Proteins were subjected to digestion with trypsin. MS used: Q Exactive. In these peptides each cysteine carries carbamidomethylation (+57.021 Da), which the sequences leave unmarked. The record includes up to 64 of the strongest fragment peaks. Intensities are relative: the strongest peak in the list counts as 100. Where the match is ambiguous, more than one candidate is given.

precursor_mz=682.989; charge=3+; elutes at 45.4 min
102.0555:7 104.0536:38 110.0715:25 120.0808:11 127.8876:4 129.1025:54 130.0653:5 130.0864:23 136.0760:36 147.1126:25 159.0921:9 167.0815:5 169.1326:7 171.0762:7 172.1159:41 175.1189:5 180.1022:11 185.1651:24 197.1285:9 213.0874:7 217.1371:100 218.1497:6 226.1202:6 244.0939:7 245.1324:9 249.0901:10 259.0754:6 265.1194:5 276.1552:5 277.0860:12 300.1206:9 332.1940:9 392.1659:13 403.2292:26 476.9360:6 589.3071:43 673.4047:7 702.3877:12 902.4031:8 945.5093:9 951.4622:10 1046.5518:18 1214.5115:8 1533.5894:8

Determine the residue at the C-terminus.
K = lysine.

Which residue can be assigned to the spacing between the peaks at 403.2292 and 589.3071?
The residue matching the gap of 186.0779 is tryptophan (W), residue mass 186.0793.

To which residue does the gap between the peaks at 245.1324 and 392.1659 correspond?
gap=147.0335; residue=methionine (M) with oxidation; residue mass=147.0354

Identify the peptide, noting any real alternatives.
* MLM[+15.9949]ESTEYTDKLWANAK (fairly high, 95%)

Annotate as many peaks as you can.
217.14 is a2; 129.10 is y1-H2O; 589.31 is y5; 104.05 is imm. M; 136.08 is imm. Y; 403.23 is y4; 147.11 is y1; 130.09 is y1-NH3; 1046.55 is y9; 392.17 is b3; 702.39 is y6; 277.09 is int. M[+15.9949]E; 249.09 is int. M[+15.9949]E-CO; 945.51 is y8; 159.09 is imm. W; 332.19 is y3; 245.13 is b2; 102.06 is imm. E; 259.08 is int. M[+15.9949]E-H2O; 218.15 is y2; 265.12 is int. YT

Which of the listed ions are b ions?
b2 and b3.

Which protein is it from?
8-amino-7-ketopelargonate synthase (TPE_1885, S6A8S9, Treponema pedis), residues 283 to 299.

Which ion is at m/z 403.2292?
The annotation at m/z 403.2292 is y4, which stands for the last 4 residues (ANAK), charge 1+.